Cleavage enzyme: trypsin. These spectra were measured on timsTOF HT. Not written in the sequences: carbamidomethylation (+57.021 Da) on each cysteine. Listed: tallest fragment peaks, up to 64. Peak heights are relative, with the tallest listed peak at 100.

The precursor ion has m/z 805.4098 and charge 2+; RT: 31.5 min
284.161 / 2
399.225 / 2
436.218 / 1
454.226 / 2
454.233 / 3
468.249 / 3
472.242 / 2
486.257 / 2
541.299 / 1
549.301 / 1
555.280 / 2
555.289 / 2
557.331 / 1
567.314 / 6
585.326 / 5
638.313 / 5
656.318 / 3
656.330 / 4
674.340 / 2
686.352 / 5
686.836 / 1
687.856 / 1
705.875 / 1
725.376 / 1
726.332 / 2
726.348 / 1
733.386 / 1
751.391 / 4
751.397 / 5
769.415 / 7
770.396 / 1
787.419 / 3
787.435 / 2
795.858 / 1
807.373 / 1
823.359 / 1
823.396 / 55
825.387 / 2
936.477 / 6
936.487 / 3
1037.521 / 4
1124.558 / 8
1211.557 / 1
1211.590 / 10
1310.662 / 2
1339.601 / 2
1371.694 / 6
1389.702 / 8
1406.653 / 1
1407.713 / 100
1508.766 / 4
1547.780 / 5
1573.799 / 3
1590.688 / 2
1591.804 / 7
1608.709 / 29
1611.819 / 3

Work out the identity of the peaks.
468.25	y4
726.35	y7
823.40	y8
936.48	y9
1037.52	y10
1124.56	y11
1211.59	y12
1310.66	y13
1407.71	y14
1508.77	y15
399.23	b4
486.26	b5
674.34	b7
787.42	b8
1389.70	y14-H2O
555.28	b6-H2O
656.33	b7-H2O
769.42	b8-H2O
284.16	internal PVS
472.24	internal PVSST
585.33	internal PVSSTI

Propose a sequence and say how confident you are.
TTPVSSTIPSGNSFSK, probability 99%

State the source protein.
T9SS C-terminal target domain-containing protein (D1632_13480, A0A3M7L7M7), residues 550 to 565.

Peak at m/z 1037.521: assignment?
For m/z 1037.521, the assignment is y10: the last 10 residues (TIPSGNSFSK), charge 1+.

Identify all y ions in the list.
y4, y7, y8, y9, y10, y11, y12, y13, y14 and y15.